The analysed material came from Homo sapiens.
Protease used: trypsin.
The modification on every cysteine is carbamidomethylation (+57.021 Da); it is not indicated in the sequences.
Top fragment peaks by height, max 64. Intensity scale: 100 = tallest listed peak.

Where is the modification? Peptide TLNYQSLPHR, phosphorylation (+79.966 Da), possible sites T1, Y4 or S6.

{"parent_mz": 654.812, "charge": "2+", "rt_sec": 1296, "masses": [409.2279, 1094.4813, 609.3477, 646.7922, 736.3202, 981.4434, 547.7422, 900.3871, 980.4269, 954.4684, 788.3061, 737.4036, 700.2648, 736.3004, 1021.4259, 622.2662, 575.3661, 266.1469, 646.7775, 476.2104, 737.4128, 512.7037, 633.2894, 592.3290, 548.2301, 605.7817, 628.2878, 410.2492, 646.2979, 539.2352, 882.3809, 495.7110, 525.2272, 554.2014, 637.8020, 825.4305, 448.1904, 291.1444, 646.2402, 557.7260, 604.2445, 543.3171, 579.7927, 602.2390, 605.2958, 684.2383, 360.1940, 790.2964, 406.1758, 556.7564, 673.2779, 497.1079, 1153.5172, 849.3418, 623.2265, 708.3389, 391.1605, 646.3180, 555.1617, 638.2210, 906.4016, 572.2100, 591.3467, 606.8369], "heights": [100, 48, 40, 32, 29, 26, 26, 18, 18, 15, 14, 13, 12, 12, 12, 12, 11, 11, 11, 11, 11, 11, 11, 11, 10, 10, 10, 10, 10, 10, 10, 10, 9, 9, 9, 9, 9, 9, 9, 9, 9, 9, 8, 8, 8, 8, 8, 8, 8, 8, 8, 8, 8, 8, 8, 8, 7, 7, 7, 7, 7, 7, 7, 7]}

With the modification at Y4, the peptide reads TLNY(+79.97)QSLPHR. Evidence: y(5)+ at 609.3477, b(5)+ at 700.2648 and y(6)+ at 737.4036. Fits Y4. Does not fit S6. For y(8)++ at 547.7422 and y(8)+ at 1094.4813, Y4 gives a match and placement on T1 gives none.

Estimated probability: 99%
Identified fragments:
360.1940,y(6)-H2O++
409.2279,y(3)+
539.2352,y(8)-NH3++
547.7422,y(8)++
554.2014,b(4)-H2O+
572.2100,b(4)+
591.3467,y(5)-H2O+
592.3290,y(5)-NH3+
609.3477,y(5)+
646.2979,parent-NH3++
700.2648,b(5)+
737.4036,y(6)+
882.3809,b(7)-H2O+
900.3871,b(7)+
980.4269,y(7)+
1094.4813,y(8)+